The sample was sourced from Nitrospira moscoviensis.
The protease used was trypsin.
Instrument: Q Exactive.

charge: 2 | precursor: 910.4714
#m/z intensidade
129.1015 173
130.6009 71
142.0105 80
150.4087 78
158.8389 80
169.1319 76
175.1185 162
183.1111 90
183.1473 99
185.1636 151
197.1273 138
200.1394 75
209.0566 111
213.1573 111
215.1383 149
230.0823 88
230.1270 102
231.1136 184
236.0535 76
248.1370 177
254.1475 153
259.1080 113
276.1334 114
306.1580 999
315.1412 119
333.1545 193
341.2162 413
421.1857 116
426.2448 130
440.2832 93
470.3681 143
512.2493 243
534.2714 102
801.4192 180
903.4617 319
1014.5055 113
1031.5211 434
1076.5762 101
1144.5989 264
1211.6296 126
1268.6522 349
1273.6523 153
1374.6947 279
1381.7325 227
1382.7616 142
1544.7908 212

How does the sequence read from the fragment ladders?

Precursor m/z = 910.4714, charge = 2+, neutral mass = 1818.928 Da.

The y ladder begins at 19.018 (water plus a proton) and is read from the C-terminus:
y1 175.1185: +156.1007 = R
y2 306.1580: +131.0395 = M
y3 421.1857: +115.0277 = D
y4 534.2714: +113.0857 = L/I
y(n) 903.4617: +369.1903 = residues not identified by this step
y(n) 1031.5211: +128.0594 = Q
y(n) 1144.5989: +113.0778 = L/I
y(n) 1273.6523: +129.0534 = E
y(n) 1374.6947: +101.0424 = T
y(n) 1544.7908: +170.0961 = a gap (could be A + V, or G + L/I, in either order)
The last y ion falls 275.14 short of MH+, which corresponds to a gap (could be F + K, or F + Q, or K + M(+15.99), in either order)

Take a proton (1.007) as the start and read the b series from the N-terminus:
b2 276.1334: +275.1261 = a gap (could be F + Q, or K + M(+15.99), in either order)
b3 333.1545: +57.0211 = G

From b 333.1545, y 1374.6947 and the neutral mass: 113.09 = L/I

Putting the steps together: {275.1261}GLTELQ{369.1903}LDMR. This is not a full sequence. Each L may be isoleucine.

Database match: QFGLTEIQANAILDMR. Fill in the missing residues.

QF accounts for the 275.1261 gap (calc. 275.127).
ANAI accounts for the 369.1903 gap (calc. 369.201).
Its calculated mass is 1818.930 Da, and the precursor gives 1818.928.

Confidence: very high, 99%
Peak assignments:
306.1580	y2
1031.5211	y9
1268.6522	b12-H2O
903.4617	y8
1374.6947	y12
1144.5989	y10
1381.7325	b13-H2O
1544.7908	y14
333.1545	b3
248.1370	a2
175.1185	y1
1273.6523	y11
215.1383	int. LT
197.1273	int. LT-H2O
315.1412	b3-H2O
421.1857	y3
276.1334	b2
259.1080	b2-NH3
1014.5055	y9-NH3
534.2714	y4